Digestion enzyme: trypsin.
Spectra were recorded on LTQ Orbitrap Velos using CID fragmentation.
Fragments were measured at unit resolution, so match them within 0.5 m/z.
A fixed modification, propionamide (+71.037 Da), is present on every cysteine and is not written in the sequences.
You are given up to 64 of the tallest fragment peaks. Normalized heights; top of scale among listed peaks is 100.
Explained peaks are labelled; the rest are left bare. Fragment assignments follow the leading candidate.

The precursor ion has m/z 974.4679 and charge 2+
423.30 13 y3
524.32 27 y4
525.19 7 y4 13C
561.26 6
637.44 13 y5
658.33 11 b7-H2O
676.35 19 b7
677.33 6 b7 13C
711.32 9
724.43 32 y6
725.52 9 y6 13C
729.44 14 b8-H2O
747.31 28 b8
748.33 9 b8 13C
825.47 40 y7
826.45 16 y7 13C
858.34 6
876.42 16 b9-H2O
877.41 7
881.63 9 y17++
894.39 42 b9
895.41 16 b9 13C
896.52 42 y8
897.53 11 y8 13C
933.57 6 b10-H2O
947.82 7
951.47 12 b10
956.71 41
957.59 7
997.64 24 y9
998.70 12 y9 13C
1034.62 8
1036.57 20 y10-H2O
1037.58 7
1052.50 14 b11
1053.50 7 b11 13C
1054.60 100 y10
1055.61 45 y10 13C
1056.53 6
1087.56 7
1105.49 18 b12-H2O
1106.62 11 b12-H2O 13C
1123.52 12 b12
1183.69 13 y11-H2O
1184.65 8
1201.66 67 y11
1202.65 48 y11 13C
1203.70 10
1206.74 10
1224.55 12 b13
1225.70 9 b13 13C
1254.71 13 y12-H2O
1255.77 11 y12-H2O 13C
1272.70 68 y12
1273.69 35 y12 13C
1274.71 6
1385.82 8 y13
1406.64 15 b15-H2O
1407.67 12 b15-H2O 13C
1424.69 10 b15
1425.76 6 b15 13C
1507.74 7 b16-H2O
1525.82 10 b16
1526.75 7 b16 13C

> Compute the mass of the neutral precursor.
Mass (neutral) 1946.921 Da, computed as (m/z − 1.00728) × 2.

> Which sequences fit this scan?
DASSSDIAFGTATSLTFTR
Confidence: near certain